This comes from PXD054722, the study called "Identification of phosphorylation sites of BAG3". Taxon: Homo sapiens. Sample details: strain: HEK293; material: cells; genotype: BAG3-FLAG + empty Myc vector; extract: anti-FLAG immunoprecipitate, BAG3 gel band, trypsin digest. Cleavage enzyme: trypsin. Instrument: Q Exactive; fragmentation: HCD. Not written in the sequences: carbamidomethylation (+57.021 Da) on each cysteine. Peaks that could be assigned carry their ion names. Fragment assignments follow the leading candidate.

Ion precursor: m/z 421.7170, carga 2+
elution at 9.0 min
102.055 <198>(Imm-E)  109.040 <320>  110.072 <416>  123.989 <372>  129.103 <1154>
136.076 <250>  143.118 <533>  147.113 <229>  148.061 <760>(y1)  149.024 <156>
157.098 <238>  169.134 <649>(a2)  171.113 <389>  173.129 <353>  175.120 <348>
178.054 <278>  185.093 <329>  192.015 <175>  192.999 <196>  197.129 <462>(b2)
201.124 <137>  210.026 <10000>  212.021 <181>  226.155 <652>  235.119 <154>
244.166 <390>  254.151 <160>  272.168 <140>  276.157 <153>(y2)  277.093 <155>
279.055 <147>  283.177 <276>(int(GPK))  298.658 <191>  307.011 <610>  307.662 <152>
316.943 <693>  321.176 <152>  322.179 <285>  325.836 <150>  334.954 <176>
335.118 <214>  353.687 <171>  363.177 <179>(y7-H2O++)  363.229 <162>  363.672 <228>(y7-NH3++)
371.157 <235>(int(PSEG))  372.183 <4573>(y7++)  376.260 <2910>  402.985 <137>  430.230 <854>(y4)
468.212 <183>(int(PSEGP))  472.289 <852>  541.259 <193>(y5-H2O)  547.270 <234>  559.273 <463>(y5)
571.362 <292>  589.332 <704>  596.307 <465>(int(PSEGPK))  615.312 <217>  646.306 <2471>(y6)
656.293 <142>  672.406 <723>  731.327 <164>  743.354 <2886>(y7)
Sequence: VPSEGPKE (99%)
PTMs: none
Molecular formula: C36H59N9O14
Share of listed intensity explained: 36%
Backbone bonds with an ion: 6 of 7
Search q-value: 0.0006
Protein match: BAG family molecular chaperone regulator 3 (BAG3, O95817)
Location: 54-61
Measured neutral mass: 841.419 Da